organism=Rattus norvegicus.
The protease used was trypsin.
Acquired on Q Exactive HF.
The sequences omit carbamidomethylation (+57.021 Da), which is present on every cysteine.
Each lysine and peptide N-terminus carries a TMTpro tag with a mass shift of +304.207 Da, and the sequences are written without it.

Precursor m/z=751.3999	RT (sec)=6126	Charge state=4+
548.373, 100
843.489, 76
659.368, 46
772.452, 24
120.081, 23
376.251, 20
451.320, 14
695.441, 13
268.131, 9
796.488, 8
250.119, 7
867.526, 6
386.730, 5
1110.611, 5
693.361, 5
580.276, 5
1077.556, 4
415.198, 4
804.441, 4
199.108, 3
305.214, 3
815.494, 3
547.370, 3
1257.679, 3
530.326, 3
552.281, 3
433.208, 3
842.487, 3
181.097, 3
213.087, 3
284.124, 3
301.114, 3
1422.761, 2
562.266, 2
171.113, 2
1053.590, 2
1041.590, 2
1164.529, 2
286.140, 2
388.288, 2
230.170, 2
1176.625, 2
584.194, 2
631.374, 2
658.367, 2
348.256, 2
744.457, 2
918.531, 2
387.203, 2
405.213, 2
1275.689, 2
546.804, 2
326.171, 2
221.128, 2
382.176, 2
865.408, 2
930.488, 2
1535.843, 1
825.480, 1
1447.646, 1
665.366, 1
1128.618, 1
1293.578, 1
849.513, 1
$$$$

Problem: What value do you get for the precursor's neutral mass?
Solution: Neutral mass: 3001.570 Da; formula: (m/z − 1.00728) × 4.

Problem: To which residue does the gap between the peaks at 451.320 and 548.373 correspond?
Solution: The separation is 97.053, consistent with proline (P) at residue mass 97.053.

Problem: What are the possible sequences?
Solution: APGELAPTSFFIGDQNGEATFPK (0.99)

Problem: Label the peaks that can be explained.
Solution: 548.373 (y2) | 843.489 (b6) | 659.368 (b4) | 772.452 (b5) | 120.081 (Imm-F) | 376.251 (b1) | 451.320 (y1) | 695.441 (y3) | 268.131 (PTS-H2O internal) | 796.488 (y4) | 867.526 (y5) | 1110.611 (b9-H2O) | 693.361 (PTSFFI internal) | 580.276 (PTSFF internal) | 199.108 (PT internal) | 305.214 (intact tag) | 815.494 (a6) | 1257.679 (b10-H2O) | 530.326 (b3) | 433.208 (PTSF internal) | 181.097 (PT-H2O internal) | 284.124 (PGE internal) | 301.114 (GDQ internal) | 1422.761 (b11) | 171.113 (IG internal) | 1053.590 (y7) | 1041.590 (b8) | 286.140 (PTS internal) | 631.374 (a4) | 348.256 (a1) | 744.457 (a5) | 1275.689 (b10) | 382.176 (SFF internal) | 1535.843 (b12) | 825.480 (b6-H2O) | 1128.618 (b9) | 849.513 (y5-H2O)

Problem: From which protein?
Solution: Centrosomal protein 170B (Cep170b, D4A1G8), residues 778 to 800; number of other genes with the same peptide: 1.

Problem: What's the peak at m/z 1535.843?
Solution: m/z 1535.843 is labelled b12, which refers to the first 12 residues (APGELAPTSFFI), charge 1+.